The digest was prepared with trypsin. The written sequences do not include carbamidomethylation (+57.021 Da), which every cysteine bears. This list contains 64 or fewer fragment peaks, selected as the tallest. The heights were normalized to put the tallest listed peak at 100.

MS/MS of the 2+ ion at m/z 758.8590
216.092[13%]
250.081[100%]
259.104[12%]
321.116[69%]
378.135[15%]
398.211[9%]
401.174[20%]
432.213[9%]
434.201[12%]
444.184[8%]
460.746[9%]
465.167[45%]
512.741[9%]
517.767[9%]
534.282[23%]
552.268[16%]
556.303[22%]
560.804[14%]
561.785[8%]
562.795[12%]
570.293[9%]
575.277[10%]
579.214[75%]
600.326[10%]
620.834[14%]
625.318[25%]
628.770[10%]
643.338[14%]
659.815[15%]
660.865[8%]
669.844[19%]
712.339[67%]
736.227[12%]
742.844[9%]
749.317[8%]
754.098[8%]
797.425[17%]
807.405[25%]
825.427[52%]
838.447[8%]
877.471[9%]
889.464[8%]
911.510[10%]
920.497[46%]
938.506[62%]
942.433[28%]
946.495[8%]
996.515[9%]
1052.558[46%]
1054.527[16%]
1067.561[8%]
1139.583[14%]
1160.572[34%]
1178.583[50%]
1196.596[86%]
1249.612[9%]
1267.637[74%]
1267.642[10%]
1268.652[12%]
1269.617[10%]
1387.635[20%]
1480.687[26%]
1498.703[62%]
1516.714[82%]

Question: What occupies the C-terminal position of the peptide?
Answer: That is cysteine (C).

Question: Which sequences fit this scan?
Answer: EAGGFLHLINSGAAC
Match confidence: 99%

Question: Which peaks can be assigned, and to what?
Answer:
250.081,y2
259.104,internal NSG
444.184,b5-18
460.746,b9-18^2
465.167,y5
517.767,b10-18^2
561.785,b11-17^2
570.293,b11^2
575.277,b6
579.214,y6
625.318,b13-18^2
669.844,b14^2
712.339,b7
797.425,a8
807.405,b8-18
825.427,b8
920.497,b9-18
938.506,b9
942.433,y9
1052.558,b10
1139.583,b11
1178.583,b12-18
1196.596,b12
1249.612,b13-18
1267.642,b13
1268.652,b13 isotope
1516.714,parent

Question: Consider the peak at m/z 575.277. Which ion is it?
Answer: At m/z 575.277: b6, corresponding to the first 6 residues (EAGGFL), charge 1+.